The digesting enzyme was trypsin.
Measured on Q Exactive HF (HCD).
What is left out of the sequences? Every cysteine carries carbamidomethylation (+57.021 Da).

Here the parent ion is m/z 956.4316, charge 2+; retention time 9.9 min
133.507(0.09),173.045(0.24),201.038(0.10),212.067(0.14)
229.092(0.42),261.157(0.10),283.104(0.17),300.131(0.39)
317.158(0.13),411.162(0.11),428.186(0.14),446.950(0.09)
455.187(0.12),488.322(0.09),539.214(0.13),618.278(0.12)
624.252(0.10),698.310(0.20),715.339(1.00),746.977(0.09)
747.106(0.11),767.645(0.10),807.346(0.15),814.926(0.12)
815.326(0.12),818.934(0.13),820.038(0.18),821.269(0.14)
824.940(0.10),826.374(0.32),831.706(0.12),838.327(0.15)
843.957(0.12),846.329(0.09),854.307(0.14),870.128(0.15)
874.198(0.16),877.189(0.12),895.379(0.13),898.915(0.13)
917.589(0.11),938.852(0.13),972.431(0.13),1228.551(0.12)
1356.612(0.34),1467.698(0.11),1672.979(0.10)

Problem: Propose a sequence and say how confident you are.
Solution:
- NNAQQGAQQEQPNNENK: confident

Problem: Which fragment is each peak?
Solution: 261.157 y2+ +NK, 618.278 y5+ +NNE, 715.339 y6+ +P, 972.431 y8+ +EQ, 1228.551 y10+ +QQ, 1356.612 y12+ +GA, 229.092 b2+ +NN, 300.131 b3+ +A, 428.186 b4+ +Q, 698.310 y6-NH3+, 826.374 y7-NH3+, 212.067 b2-NH3+, 283.104 b3-NH3+, 411.162 b4-NH3+, 539.214 b5-NH3+, 455.187 int PNNE

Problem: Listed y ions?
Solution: y2, y5, y6, y8, y10 and y12.